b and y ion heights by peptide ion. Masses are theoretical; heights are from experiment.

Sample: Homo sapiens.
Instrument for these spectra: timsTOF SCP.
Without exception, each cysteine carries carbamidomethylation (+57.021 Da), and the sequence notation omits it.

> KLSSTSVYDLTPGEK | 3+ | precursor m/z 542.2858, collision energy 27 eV
242.186 : 420 "b2"
329.218 : 425 "b3"
380.198 : 497 "y7 2+"
430.230 : 381 "y4"
517.298 : 526 "b5"
531.277 : 579 "y5"
644.361 : 430 "y6"
648.820 : 536 "y12 2+"
692.336 : 999 "y13 2+"
748.878 : 811 "y14 2+"
759.388 : 376 "y7"

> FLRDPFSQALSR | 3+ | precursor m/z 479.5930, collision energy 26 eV
375.235 : 331 "y3"
417.261 : 355 "b3"
432.224 : 680 "b7 2+"
446.272 : 999 "y4"
532.288 : 417 "b4"
574.331 : 502 "y5"
588.810 : 423 "y10 2+"
629.341 : 472 "b5"
645.352 : 650 "y11 2+"
661.363 : 631 "y6"
776.409 : 349 "b6"
808.431 : 405 "y7"
863.441 : 276 "b7"
991.500 : 337 "b8"

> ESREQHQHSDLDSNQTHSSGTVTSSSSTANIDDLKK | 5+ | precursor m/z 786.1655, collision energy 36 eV
509.282 : 986 "y9 2+"
552.798 : 733 "y10 2+"
618.346 : 999 "y5"
630.284 : 739 "b5"
683.346 : 519 "y13 2+"
731.819 : 506 "b12 2+"
845.473 : 200 "y7"
895.402 : 473 "b7"
916.510 : 559 "y8"
1104.589 : 493 "y10"
1191.622 : 539 "y11"

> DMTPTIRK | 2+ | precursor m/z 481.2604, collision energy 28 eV
247.075 : 511 "b2"
416.298 : 555 "y3"
517.346 : 653 "y4"
614.398 : 999 "y5"
715.446 : 379 "y6"

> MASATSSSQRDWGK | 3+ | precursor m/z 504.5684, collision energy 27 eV
290.117 : 560 "b3"
390.214 : 635 "y3"
505.241 : 446 "y4"
525.752 : 904 "y9 2+"
576.276 : 682 "y10 2+"
611.794 : 857 "y11 2+"
655.310 : 999 "y12 2+"
690.829 : 857 "y13 2+"
789.400 : 587 "y6"
876.432 : 614 "y7"
963.464 : 209 "y8"
1050.496 : 459 "y9"

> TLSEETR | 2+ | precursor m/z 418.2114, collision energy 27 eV
276.167 : 280 "y2"
405.209 : 196 "y3"
534.252 : 156 "y4"
621.284 : 999 "y5"
734.368 : 68 "y6"

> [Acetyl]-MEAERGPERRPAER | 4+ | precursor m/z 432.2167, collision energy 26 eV
303.101 : 362 "b2"
304.162 : 595 "y2"
314.680 : 439 "y5 2+"
375.199 : 265 "y3"
392.730 : 452 "y6 2+"
472.251 : 999 "y4"
534.289 : 400 "y9 2+"
549.753 : 355 "b9 2+"
628.353 : 282 "y5"
659.282 : 292 "b5"

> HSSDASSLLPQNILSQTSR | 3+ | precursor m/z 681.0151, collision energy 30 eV
363.199 : 613 "y3"
427.157 : 313 "b4"
449.717 : 980 "b9 2+"
491.257 : 411 "y4"
498.194 : 638 "b5"
498.243 : 496 "b10 2+"
572.309 : 760 "y10 2+"
578.289 : 913 "y5"
585.226 : 355 "b6"
619.294 : 509 "b12 2+"
628.852 : 638 "y11 2+"
672.258 : 411 "b7"
675.836 : 999 "b13 2+"
691.373 : 558 "y6"
785.342 : 362 "b8"
804.457 : 337 "y7"
898.427 : 588 "b9"
918.500 : 539 "y8"
933.963 : 766 "b18 2+"
1046.559 : 337 "y9"
1143.612 : 294 "y10"
1237.581 : 178 "b12"

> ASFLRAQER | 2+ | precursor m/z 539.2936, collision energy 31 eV
304.162 : 334 "y2"
306.145 : 109 "b3"
419.229 : 213 "b4"
432.220 : 723 "y3"
503.257 : 999 "y4"
575.330 : 447 "b5"
646.367 : 301 "b6"
659.358 : 531 "y5"
772.442 : 192 "y6"
774.426 : 251 "b7"
903.468 : 247 "b8"

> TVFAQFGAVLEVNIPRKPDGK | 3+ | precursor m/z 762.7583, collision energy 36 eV
348.192 : 470 "b3"
419.229 : 633 "b4"
683.396 : 679 "y12 2+"
768.449 : 999 "y14 2+"
796.960 : 477 "y15 2+"
797.463 : 705 "y7"
822.414 : 353 "b8"
870.494 : 444 "y16 2+"
871.983 : 72 "b16 2+"
910.547 : 242 "y8"
970.042 : 842 "y18 2+"
1043.576 : 366 "y19 2+"
1252.701 : 438 "y11"

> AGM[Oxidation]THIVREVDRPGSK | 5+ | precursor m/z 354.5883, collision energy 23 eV
291.166 : 209 "y3"
388.219 : 999 "y4"
544.320 : 790 "y5"
571.817 : 908 "y10 2+"
628.359 : 754 "y11 2+"
849.441 : 754 "y15 2+"

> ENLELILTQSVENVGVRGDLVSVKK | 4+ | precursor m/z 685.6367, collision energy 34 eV
357.177 : 426 "b3"
486.219 : 434 "b4"
579.354 : 407 "y11 2+"
599.304 : 318 "b5"
628.888 : 372 "y12 2+"
685.909 : 85 "y13 2+"
712.388 : 77 "b6"
750.431 : 999 "y14 2+"
825.472 : 70 "b7"
843.481 : 461 "y16 2+"
907.510 : 519 "y17 2+"
958.034 : 279 "y18 2+"
1054.578 : 236 "b9"
1157.700 : 228 "y11"

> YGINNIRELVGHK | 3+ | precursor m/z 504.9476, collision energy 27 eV
277.176 : 253 "y5 2+"
419.748 : 415 "y7 2+"
440.262 : 412 "y4"
480.749 : 347 "b8 2+"
533.312 : 399 "y9 2+"
537.291 : 206 "b9 2+"
590.333 : 999 "y10 2+"
646.875 : 253 "y11 2+"
675.386 : 704 "y12 2+"
682.388 : 263 "y6"
960.490 : 253 "b8"

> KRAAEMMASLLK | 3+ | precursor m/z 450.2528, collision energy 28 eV
344.184 : 999 "b6 2+"
373.281 : 473 "y3"
460.313 : 583 "y4"
531.350 : 411 "y5"
556.320 : 477 "b5"
662.391 : 150 "y6"
687.361 : 323 "b6"
818.401 : 349 "b7"